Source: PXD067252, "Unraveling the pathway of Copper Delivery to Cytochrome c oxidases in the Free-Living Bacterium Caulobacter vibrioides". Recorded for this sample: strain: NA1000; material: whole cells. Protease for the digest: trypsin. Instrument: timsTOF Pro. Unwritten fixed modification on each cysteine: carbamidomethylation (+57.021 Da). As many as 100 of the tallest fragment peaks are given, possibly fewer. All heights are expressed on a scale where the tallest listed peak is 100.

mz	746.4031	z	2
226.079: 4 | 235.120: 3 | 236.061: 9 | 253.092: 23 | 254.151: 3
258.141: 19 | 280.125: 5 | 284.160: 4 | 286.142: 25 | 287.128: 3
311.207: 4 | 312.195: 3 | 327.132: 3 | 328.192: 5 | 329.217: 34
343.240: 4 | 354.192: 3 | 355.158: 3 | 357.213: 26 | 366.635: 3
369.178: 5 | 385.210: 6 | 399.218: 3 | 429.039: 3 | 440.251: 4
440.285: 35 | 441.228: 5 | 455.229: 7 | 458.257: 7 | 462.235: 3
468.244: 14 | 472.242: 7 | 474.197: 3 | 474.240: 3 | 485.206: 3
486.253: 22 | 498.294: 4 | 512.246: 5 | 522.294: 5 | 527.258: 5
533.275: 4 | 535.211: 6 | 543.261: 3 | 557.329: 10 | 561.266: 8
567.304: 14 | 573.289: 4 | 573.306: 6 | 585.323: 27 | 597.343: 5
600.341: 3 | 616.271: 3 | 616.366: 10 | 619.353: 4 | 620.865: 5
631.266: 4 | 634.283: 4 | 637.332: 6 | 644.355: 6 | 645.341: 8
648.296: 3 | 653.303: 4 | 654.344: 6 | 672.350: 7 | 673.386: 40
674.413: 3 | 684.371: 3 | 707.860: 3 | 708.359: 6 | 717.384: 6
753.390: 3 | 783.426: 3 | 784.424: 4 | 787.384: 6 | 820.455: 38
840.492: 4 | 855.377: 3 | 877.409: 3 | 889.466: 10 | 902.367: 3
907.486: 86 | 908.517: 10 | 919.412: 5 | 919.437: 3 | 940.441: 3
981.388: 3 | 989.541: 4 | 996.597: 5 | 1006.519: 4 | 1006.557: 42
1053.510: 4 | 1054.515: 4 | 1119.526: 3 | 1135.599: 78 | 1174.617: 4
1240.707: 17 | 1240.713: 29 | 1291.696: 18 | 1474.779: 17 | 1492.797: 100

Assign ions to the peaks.
* 616.366 = y5
* 673.386 = y6
* 820.455 = y7
* 907.486 = y8
* 1006.557 = y9
* 1135.599 = y10
* 1291.696 = y12
* 258.141 = b3
* 357.213 = b4
* 486.253 = b5
* 585.323 = b6
* 672.350 = b7
* 1119.526 = b11
* 889.466 = y8-H2O
* 989.541 = y9-NH3
* 637.332 = y12-H2O++
* 468.244 = b5-H2O
* 567.304 = b6-H2O
* 654.344 = b7-H2O
* 329.217 = a4
* 458.257 = a5
* 557.329 = a6
* 644.355 = a7
* 286.142 = int(GVE)
* 385.210 = int(GVEV)

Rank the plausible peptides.
SIGVEVSFGNEILK (0.99)
Likely also present: DHPFGVWTLPPVK (2+, m/z 746.90): b2 253.092, y4 440.285, b6 653.303, y7 840.492, b9 1053.510, y11 1240.707